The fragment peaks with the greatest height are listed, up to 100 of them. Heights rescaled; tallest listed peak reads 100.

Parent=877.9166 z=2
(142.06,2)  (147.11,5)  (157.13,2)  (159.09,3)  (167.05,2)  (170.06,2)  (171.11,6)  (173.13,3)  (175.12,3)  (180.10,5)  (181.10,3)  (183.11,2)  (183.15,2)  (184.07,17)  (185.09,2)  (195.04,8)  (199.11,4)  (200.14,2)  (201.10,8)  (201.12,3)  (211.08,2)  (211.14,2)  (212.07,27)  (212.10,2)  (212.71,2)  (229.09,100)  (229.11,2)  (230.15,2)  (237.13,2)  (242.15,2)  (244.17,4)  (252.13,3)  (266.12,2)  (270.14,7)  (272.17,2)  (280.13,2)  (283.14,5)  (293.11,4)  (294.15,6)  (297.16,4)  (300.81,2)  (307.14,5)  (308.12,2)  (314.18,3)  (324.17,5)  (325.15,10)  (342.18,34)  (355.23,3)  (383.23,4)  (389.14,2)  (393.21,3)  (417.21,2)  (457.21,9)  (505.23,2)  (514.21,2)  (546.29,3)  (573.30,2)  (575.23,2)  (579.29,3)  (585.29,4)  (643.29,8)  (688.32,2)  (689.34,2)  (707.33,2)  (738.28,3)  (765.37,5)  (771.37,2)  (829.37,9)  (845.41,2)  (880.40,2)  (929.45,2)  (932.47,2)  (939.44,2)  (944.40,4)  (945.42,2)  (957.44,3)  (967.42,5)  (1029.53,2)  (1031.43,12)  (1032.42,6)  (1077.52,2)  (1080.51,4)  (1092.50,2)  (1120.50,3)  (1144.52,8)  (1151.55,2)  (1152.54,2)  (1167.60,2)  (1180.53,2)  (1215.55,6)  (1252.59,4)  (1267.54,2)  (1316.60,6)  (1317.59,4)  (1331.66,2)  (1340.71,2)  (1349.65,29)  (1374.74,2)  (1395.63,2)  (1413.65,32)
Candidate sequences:
  NNLPTAISDWWYM[Oxidation]K - 0.99
Molecular formula: C81H115N19O23S
Theoretical neutral mass: 1753.8134 Da
Precursor error: +3.0 ppm
Bond coverage: 12 of 13
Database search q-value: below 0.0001
From protein: Flavin-containing monooxygenase 3 (Fmo3, Q9EQ76)
Protein positions: 245-258
Taxon: Rattus norvegicus
Observed mass: 1753.819 Da
Order taken from the database: none
Assigned peaks:
147.11 → y(1)
294.15 → y(2)
457.21 → y(3)
643.29 → y(4)
829.37 → y(5)
944.40 → y(6)
1031.43 → y(7)
1144.52 → y(8)
1215.55 → y(9)
1316.60 → y(10)
1413.65 → y(11)
707.33 → y(11)^2
229.09 → b(2)
342.18 → b(3)
230.15 → y(2)-CH4SO
393.21 → y(3)-CH4SO
579.29 → y(4)-CH4SO
765.37 → y(5)-CH4SO
880.40 → y(6)-CH4SO
1349.65 → y(11)-CH4SO
211.08 → b(2)-H2O
212.07 → b(2)-NH3
324.17 → b(3)-H2O
325.15 → b(3)-NH3
201.10 → a(2)
314.18 → a(3)
171.11 → int PT-CO
173.13 → int IS-CO
181.10 → int PT-H2O
183.11 → int IS-H2O
183.15 → int LP-CO
199.11 → int PT
201.12 → int IS
211.14 → int LP
252.13 → int PTA-H2O
270.14 → int PTA
383.23 → int LPTA
389.14 → int SDW
575.23 → int SDWW
585.29 → int PTAISD
159.09 → imm. W

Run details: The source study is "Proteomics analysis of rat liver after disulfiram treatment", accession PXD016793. The sample analysed here came from Rattus norvegicus. Sample details: strain: Sprague-Dawley; material: liver; treatment: disulfiram; dose: 100 mg/kg body weight; medium: standard diet; time: 12 weeks. Proteins were digested with trypsin. MS2 spectra: HCD, acquired on Q Exactive.